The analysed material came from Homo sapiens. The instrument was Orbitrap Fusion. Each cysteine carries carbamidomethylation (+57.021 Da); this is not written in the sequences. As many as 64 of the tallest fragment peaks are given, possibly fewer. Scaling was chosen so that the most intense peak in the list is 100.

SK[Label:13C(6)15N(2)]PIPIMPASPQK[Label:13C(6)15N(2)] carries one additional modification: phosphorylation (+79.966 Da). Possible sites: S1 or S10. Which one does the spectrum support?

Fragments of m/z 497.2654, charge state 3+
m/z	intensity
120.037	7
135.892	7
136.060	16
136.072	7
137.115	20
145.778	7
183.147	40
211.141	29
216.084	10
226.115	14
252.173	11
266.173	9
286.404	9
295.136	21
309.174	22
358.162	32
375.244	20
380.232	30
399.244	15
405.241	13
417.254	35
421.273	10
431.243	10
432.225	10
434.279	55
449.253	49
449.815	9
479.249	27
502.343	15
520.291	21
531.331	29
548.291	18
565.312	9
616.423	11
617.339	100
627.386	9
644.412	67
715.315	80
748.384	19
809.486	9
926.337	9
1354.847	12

So it is S10: SK[Label:13C(6)15N(2)]PIPIMPAS[Phospho]PQK[Label:13C(6)15N(2)]. Agreement with b(4) at 434.279, b(6) at 644.412 and y(6) at 715.315 is found for S10 but not for S1.

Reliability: high
Fragment matches: 380.23 is y(3), 715.32 is y(6), 358.16 is y(6)++, 434.28 is b(4), 531.33 is b(5), 644.41 is b(6), 137.12 is y(1)-H2O, 449.25 is y(4)-H3PO4, 520.29 is y(5)-H3PO4, 617.34 is y(6)-H3PO4, 309.17 is y(6)-H3PO4++, 748.38 is y(7)-H3PO4, 417.25 is b(4)-NH3, 627.39 is b(6)-NH3, 616.42 is a(6), 183.15 is internal-PI-CO, 211.14 is internal-PI, 226.12 is internal-PQ, 421.27 is internal-PIPI